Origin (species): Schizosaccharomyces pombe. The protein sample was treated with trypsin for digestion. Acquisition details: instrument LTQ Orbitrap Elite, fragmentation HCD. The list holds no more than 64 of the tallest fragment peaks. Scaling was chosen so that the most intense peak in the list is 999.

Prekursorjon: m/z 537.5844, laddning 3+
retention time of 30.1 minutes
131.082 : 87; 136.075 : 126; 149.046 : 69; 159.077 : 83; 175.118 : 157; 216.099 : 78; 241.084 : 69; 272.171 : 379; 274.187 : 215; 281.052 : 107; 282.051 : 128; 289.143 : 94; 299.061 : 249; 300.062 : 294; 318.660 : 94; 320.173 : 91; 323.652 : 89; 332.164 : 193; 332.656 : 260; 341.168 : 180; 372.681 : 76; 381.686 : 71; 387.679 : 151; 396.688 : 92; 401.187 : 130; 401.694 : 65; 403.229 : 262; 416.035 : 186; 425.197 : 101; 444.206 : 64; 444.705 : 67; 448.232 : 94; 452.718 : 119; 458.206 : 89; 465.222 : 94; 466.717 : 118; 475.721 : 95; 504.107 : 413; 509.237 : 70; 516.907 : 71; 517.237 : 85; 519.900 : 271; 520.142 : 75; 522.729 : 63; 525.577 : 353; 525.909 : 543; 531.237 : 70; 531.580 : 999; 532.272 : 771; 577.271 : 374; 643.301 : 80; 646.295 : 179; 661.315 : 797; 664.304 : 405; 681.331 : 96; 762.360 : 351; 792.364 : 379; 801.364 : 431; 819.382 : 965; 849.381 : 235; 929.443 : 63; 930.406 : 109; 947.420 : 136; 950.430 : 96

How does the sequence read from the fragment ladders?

The precursor ion (m/z 537.5844, charge 3+) has a neutral mass of 1609.731 Da.

With water plus a proton (19.018) as the starting point, the y ladder from the C-terminus reads:
y1 175.118: +156.100 = R
y2 274.187: +99.069 = V
y3 403.229: +129.042 = E
y4 532.272: +129.043 = E
y5 661.315: +129.043 = E
y6 762.360: +101.045 = T
y7 819.382: +57.022 = G
Mass difference, last y ion to MH+: 791.36 = unidentified residues

Here is the b series, read from the N-terminus and starting from a proton (1.007):
b2 320.173: +319.166 = maybe R + Y; order not shown
b3 448.232: +128.059 = Q
b4 577.271: +129.039 = E
b5 664.304: +87.033 = S
b6 792.364: +128.060 = Q
b7 849.381: +57.017 = G
b8 950.430: +101.049 = T

From these steps alone: (319.166 Da)QESQGTEEEVR.

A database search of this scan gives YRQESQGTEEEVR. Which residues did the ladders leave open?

The gap of 319.166 is YR, calculated 319.164.
Its calculated mass is 1609.733 Da, and the precursor gives 1609.731.

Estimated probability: 0.99
Fragment annotation: 531.580 = prec-H2O^3+, 819.382 = y7, 661.315 = y5, 532.272 = y4, 801.364 = y7-H2O, 664.304 = b5, 792.364 = b6, 577.271 = b4, 762.360 = y6, 403.229 = y3, 332.656 = b5^2+, 849.381 = b7, 274.187 = y2, 646.295 = y11^2+, 175.118 = y1, 387.679 = b6-H2O^2+, 401.187 = y7-H2O^2+, 136.075 = imm Y, 466.717 = b8-H2O^2+, 930.406 = y8-NH3, 425.197 = b7^2+, 950.430 = b8, 475.721 = b8^2+, 289.143 = b4^2+, 465.222 = y8-H2O^2+, 448.232 = b3, 396.688 = b6^2+, 320.173 = b2, 323.652 = b5-H2O^2+, 131.082 = internal GT-CO, 159.077 = internal GT, 643.301 = y5-H2O, 216.099 = internal SQ, 372.681 = y6-H2O^2+, 381.686 = y6^2+, 531.237 = b9-H2O^2+, 929.443 = y8-H2O